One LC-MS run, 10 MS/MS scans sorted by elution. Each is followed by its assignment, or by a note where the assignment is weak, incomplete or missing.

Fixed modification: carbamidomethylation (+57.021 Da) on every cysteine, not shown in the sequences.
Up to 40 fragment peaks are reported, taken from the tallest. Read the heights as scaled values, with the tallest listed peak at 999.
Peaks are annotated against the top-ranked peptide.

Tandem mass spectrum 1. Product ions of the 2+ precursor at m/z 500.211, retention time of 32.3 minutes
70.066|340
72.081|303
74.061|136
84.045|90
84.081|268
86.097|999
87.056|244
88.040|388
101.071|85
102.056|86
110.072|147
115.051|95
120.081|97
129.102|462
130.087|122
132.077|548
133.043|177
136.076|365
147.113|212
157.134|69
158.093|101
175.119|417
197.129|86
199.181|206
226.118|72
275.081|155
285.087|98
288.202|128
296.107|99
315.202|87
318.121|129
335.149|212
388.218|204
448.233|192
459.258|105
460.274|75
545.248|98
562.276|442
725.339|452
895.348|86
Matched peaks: 86.097 -> immonium L/I, 87.056 -> a2, 115.051 -> b2, 133.043 -> immonium C(cam), 136.076 -> immonium Y, 158.093 -> y1-NH3, 175.119 -> y1, 275.081 -> b3, 288.202 -> y2, 448.233 -> y3, 545.248 -> y4-NH3, 562.276 -> y4, 725.339 -> y5
Peptide: GGCYNCIR, probability 40% / GGYCNCIR, probability 35%
These differ by one swap of neighbours.

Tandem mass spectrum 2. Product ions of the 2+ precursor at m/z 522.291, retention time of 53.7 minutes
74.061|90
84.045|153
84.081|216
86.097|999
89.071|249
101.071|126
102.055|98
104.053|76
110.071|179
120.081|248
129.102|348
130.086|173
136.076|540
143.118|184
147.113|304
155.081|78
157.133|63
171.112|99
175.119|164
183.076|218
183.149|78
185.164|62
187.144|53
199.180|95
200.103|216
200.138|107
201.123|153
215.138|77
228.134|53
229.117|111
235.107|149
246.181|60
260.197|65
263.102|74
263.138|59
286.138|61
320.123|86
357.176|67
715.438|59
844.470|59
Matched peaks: 84.045 -> immonium E-H2O, 84.081 -> immonium K-NH3, 86.097 -> immonium L/I, 101.071 -> immonium Q, 102.055 -> immonium E, 129.102 -> y1-H2O, 130.086 -> y1-NH3, 147.113 -> y1, 183.076 -> b2-NH3, 200.103 -> b2, 246.181 -> y2, 286.138 -> internal GLD, 357.176 -> internal AGLD, 715.438 -> y7, 844.470 -> y8
Peptide: AQEAGLDLVK, probability 80%

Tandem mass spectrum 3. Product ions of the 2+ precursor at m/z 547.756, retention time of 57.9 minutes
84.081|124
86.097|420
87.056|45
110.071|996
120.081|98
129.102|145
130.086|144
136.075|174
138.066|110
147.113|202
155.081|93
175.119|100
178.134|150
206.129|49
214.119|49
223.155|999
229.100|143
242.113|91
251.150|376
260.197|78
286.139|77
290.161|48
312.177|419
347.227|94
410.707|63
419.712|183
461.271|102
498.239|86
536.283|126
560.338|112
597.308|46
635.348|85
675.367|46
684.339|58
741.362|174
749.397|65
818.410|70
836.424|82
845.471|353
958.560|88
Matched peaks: none made
Peptide: none found
Part of the spectrum fits: HIGIDVNSIK/2 at m/z 548.31, with 147.113 -> y1, 251.150 -> b2, 260.197 -> y2, 347.227 -> y3, 461.271 -> y4, 536.283 -> b5, 560.338 -> y5, 635.348 -> b6, 675.367 -> y6, 749.397 -> b7, 836.424 -> b8, 845.471 -> y8, 958.560 -> y9

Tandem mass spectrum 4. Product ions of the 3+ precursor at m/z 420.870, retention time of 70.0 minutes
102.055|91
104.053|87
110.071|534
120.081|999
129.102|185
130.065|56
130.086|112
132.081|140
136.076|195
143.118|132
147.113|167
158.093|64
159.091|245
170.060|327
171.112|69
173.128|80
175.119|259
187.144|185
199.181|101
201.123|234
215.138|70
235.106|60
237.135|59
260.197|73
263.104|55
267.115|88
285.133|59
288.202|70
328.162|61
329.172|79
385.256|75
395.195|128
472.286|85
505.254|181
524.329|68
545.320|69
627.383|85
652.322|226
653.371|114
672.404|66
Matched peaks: 110.071 -> immonium H, 120.081 -> immonium F, 143.118 -> internal AV-CO, 158.093 -> y1-NH3, 159.091 -> immonium W, 171.112 -> internal AV, 175.119 -> y1, 237.135 -> internal VH, 285.133 -> internal HF, 395.195 -> y6++, 505.254 -> y4, 652.322 -> y5
Peptide: WADVHFAVCR, probability 85%
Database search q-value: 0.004
Residues whose order the peaks leave open: W1-V4, A7-C9

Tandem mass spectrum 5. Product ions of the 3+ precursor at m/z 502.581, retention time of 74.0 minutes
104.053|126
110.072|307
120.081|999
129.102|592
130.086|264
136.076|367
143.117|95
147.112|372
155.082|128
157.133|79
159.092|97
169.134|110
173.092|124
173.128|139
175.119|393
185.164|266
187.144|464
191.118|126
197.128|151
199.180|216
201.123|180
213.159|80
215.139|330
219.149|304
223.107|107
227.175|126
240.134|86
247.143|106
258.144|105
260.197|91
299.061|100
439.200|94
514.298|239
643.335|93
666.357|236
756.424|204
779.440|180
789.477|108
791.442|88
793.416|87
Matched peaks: none made
Peptide: unidentified

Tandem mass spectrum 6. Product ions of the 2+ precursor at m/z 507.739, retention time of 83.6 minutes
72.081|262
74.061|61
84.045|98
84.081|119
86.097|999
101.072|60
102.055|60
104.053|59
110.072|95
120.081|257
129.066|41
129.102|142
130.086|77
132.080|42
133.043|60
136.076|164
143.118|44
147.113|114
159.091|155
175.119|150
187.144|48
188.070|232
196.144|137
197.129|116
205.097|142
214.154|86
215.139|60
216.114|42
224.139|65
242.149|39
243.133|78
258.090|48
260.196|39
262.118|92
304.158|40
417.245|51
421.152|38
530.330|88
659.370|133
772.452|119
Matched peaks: none made
Peptide: not identified

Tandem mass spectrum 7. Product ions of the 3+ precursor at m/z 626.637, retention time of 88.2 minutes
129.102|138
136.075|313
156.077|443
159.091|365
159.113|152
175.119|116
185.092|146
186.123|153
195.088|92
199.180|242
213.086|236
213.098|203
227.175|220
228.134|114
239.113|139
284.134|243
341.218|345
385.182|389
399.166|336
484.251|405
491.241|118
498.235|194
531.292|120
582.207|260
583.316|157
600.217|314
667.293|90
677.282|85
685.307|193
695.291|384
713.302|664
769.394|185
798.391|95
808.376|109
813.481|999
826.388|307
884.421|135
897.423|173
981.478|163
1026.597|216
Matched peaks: none made
Peptide: no reliable match

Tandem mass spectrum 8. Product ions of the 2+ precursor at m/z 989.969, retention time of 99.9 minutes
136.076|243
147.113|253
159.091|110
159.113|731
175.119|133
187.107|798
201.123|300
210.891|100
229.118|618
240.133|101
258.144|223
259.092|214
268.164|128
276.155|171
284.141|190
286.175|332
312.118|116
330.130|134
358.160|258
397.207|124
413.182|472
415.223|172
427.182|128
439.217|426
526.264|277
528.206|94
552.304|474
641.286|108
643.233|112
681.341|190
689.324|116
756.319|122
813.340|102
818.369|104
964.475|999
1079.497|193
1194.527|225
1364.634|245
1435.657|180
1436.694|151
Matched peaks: none made
Peptide: not identified

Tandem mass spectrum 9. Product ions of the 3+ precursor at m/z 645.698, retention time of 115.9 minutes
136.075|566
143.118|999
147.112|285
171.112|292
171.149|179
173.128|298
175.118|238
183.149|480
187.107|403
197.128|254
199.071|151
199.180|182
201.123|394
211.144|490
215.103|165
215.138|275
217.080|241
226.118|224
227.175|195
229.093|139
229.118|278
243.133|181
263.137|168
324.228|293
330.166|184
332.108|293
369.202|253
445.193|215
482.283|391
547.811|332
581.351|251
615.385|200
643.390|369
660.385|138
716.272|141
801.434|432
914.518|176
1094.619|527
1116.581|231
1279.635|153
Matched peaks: 143.118 -> a2, 147.112 -> y1, 171.112 -> b2, 324.228 -> internal LLP, 330.166 -> internal IDT, 332.108 -> internal DTD, 445.193 -> internal IDTD, 547.811 -> y10++, 660.385 -> y6, 1094.619 -> y10
Peptide: GIDTDLLLPSIHDALTIK, probability 60%
Probably mixed in: VTPLLMYSDLGYVIHGR/3 at m/z 645.34, with 175.118 -> y1, 201.123 -> b2, 482.283 -> y4, 581.351 -> y5, 801.434 -> y7, 914.518 -> y8, 1116.581 -> y10, 1279.635 -> y11

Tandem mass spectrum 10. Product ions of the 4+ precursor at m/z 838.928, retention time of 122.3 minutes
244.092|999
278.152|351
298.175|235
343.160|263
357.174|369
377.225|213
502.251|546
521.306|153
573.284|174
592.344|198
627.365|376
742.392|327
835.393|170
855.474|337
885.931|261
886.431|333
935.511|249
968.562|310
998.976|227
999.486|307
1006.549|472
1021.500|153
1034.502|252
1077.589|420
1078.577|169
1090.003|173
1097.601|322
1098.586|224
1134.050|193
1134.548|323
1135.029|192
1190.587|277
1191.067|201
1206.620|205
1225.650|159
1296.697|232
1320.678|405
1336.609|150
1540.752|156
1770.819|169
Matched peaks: none made
Peptide: none found
Part of the spectrum fits: DLNEGTLTEDEAQELIDHLVMK/3 at m/z 838.41, with 278.152 -> y2, 343.160 -> b3, 377.225 -> y3, 627.365 -> y5, 742.392 -> y6, 855.474 -> y7, 968.562 -> y8, 1097.601 -> y9, 1296.697 -> y11

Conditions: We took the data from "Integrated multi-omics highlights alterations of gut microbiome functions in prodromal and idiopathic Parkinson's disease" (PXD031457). Sample details: organism: human gut metagenome; material: feces. Proteolysis: trypsin. The spectra were recorded on Q Exactive HF.